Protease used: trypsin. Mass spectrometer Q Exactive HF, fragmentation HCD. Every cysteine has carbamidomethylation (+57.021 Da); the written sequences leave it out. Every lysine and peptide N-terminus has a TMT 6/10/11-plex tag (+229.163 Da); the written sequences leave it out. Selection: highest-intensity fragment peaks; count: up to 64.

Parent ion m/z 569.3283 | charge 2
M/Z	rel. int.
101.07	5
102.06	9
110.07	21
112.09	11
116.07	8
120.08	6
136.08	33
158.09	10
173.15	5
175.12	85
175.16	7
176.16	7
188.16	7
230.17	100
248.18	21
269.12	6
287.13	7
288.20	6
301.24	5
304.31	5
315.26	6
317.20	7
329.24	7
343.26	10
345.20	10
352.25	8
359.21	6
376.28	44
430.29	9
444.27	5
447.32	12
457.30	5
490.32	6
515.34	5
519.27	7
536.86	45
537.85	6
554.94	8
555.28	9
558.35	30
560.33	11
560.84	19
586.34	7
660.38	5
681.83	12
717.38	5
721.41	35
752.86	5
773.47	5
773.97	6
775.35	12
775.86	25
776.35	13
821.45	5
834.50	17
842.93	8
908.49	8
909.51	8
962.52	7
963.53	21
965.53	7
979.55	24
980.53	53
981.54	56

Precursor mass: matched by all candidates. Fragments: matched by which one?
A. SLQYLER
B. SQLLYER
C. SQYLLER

Candidate A.

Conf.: 90%
Lower-ranked matches: SLQYIER, 5%
Fragment ions (top candidate):
- 230.17: intact tag
- 175.12: y1
- 721.41: b4
- 136.08: imm. Y
- 558.35: b3
- 963.53: b6
- 834.50: b5
- 112.09: imm. R-NH3
- 158.09: y1-NH3
- 430.29: b2
- 102.06: imm. E
- 317.20: b1
- 287.13: y2-NH3
- 101.07: imm. Q
- 821.45: y6